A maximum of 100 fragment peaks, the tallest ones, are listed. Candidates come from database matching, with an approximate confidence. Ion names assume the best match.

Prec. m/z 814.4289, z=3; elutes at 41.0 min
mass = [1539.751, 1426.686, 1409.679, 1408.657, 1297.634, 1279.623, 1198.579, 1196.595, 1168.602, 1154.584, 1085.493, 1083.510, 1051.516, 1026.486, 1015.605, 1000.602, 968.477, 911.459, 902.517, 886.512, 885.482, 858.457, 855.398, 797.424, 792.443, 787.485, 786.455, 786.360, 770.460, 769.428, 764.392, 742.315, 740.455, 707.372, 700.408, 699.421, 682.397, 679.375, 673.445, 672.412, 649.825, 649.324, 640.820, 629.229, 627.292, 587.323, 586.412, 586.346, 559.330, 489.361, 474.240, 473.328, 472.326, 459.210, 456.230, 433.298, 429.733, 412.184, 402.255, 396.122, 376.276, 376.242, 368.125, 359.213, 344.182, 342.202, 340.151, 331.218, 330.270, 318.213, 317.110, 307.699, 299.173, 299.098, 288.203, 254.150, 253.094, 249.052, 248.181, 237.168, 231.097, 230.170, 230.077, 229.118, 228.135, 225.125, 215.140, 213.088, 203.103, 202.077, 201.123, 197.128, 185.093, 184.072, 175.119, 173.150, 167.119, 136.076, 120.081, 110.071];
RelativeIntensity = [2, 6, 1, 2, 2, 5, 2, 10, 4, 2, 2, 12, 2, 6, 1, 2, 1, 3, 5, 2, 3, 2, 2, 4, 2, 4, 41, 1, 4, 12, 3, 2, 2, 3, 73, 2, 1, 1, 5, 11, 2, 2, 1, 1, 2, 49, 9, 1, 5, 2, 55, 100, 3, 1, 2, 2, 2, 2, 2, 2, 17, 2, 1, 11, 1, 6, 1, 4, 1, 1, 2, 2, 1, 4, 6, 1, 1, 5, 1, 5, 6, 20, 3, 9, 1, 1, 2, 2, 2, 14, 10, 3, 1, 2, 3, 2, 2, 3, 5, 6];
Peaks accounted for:
- y1, 376.276
- y2, 473.328
- y2^2, 237.168
- y3, 586.412
- y4, 673.445
- y5, 787.485
- y6, 902.517
- y7, 1015.605
- b2, 229.118
- b3, 342.202
- b6, 707.372
- b7, 764.392
- b8, 911.459
- b8^2, 456.230
- b9, 1026.486
- b10, 1083.510
- b11, 1196.595
- b12, 1297.634
- b12^2, 649.324
- b13, 1426.686
- y5-NH3, 770.460
- y6-NH3, 885.482
- b12-H2O, 1279.623
- a2, 201.123
- a6, 679.375
- a11, 1168.602
- internal DNS-H2O, 299.098
- internal DNS, 317.110
- internal ITE, 344.182
- internal TELD, 459.210
- H immonium, 110.071
- F immonium, 120.081
- tag ion, 230.170
- b12^2 M+1, 649.825
Peptide: DILIDHGFDGITELDNSLPK(tmt) (secure, 99%)
Calculated mass: 2440.2689 Da | Precursor mass error: -1.6 ppm | Intensity explained: 42% | Cleavages seen: 16 of 19 | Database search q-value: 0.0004 | Precursor neutral mass: 2440.265 Da

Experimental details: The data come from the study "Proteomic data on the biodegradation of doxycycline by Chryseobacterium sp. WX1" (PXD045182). The sample was obtained from Chryseobacterium sp. P567. The sample: strain: WX1; material: cells; time: 24 h; medium: doxycycline degradation medium. For digestion, trypsin was used. MS2 spectra: HCD, acquired on Orbitrap Exploris 480.